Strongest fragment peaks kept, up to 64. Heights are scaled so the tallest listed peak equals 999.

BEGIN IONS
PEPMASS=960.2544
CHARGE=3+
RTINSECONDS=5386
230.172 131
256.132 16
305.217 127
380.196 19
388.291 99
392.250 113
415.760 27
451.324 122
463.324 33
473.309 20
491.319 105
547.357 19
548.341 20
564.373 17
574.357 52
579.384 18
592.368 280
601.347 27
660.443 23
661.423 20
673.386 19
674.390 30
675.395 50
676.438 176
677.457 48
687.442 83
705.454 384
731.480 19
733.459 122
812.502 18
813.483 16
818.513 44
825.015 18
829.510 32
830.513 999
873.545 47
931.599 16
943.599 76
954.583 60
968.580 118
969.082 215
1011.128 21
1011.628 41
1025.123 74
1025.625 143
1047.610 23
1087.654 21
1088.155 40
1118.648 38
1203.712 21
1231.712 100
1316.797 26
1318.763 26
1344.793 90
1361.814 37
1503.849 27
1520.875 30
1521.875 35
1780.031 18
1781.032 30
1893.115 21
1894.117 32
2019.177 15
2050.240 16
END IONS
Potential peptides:
1. [TMTpro]-SVTLPASSALSANK[TMTpro]IPGPQK[TMTpro]: 0.99
Theoretical neutral mass: 2877.7109 Da | Error: +10.6 ppm | Bonds covered: 15 of 19 | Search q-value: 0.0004 | Protein match: Metabotropic glycine receptor (Gpr158, Q8C419) | Organism: Mus musculus | Order not shown by the fragments: P5-A6, L10-S11, A12-N13
Ions assigned:
ion	m/z
int. PAS	256.132
intact tag	305.217
int. PGPQ	380.196
b1	392.250
y5++	415.760
y1	451.324
a2	463.324
b2-H2O	473.309
b2	491.319
int. NK[TMTpro]	547.357
a3	564.373
b3-H2O	574.357
y2	579.384
b3	592.368
int. NK[TMTpro]I	660.443
y3	676.438
a4	677.457
b4-H2O	687.442
b4	705.454
int. ANK[TMTpro]I	731.480
y4	733.459
y5-NH3	813.483
y5	830.513
b6	873.545
y6	943.599
prec-NH3+++	954.583
b14++	968.580
b14++ M+1	969.082
b15++	1025.123
b15++ M+1	1025.625
b8	1047.610
y16++	1087.654
y16++ M+1	1088.155
b9	1118.648
b11	1318.763
b13	1503.849

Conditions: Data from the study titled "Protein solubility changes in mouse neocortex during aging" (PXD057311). Organism of origin: Mus musculus. The sample: run type: fraction series; material: neocortex; fraction: basic pH fraction 30. The peptides result from digestion with trypsin. Which instrument and fragmentation? Orbitrap Exploris 480 and HCD.